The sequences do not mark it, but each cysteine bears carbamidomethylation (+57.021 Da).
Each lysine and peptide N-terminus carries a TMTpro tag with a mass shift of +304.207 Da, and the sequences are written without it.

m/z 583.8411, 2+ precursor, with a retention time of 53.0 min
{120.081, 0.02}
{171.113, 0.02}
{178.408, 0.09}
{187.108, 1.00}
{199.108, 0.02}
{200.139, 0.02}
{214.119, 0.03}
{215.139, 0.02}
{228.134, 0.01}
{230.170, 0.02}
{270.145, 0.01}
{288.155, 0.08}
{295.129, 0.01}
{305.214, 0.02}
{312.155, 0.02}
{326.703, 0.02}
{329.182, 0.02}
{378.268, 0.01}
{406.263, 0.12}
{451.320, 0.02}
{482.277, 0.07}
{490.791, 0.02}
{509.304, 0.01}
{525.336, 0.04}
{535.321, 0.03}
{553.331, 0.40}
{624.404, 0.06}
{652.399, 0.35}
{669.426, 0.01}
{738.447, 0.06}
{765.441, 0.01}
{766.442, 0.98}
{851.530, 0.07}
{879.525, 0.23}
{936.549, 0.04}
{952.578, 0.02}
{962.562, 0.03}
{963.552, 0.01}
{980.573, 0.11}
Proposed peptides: {"TFVNITPA": "almost certain, 99%"}
Mods: only the fixed ones | Explained intensity: 92% | Backbone bonds with an ion: 6 of 7 | Protein: Profilin-1 (PFN1, P07737) | Observed mass: 1165.668 Da | Specificity: one end was not made by the enzyme | Residues whose order the peaks leave open: P7-A8
Explained peaks:
mz,ion
187.108,y2
288.155,y3
406.263,b1
553.331,b2
652.399,b3
766.442,b4
879.525,b5
980.573,b6
270.145,y3-H2O
535.321,b2-H2O
962.562,b6-H2O
963.552,b6-NH3
378.268,a1
525.336,a2
624.404,a3
738.447,a4
851.530,a5
952.578,a6
171.113,internal-TP-CO
199.108,internal-TP
200.139,internal-NI-CO
214.119,internal-VN
215.139,internal-IT
228.134,internal-NI
329.182,internal-NIT
120.081,F immonium
305.214,intact tag

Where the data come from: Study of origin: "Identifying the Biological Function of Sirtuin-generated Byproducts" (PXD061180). The origin of the sample is Homo sapiens. The sample: strain: HCT116; material: cell lysate; extract: soluble fraction after 48-58 °C heat gradient; multiplexed treatments: water control, O-acetyl-ADP-ribose, ADP-ribose, nicotinamide, NAD, AMP (1 mM each). Proteolysis was carried out with trypsin. The spectra come from Orbitrap Fusion Lumos, and fragmentation was by HCD.